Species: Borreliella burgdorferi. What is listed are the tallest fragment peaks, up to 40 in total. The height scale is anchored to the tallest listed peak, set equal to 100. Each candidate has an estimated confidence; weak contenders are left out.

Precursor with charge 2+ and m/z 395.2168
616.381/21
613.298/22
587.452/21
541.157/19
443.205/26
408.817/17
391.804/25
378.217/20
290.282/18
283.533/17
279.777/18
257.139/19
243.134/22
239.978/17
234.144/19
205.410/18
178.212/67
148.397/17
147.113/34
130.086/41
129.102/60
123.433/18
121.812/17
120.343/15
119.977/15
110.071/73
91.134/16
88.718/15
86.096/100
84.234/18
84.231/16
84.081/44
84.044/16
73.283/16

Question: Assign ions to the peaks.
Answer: 84.044 imm. E-H2O | 84.081 imm. K-NH3 | 86.096 imm. L/I | 129.102 y1-H2O | 130.086 y1-NH3 | 147.113 y1 | 234.144 y2 | 243.134 b2 | 443.205 b4

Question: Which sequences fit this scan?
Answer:
* (ac)-ISAEISK	good

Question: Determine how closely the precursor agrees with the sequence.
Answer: m/z calculated: 395.2213. Resulting error: -11.3 ppm.

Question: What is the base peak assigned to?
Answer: mz=86.096; ion=imm. L/I; description=the immonium ion of leucine or isoleucine

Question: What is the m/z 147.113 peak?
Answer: m/z 147.113 is due to y1, that is, the last residue (K), charge 1+.

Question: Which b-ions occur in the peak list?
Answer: b2 and b4.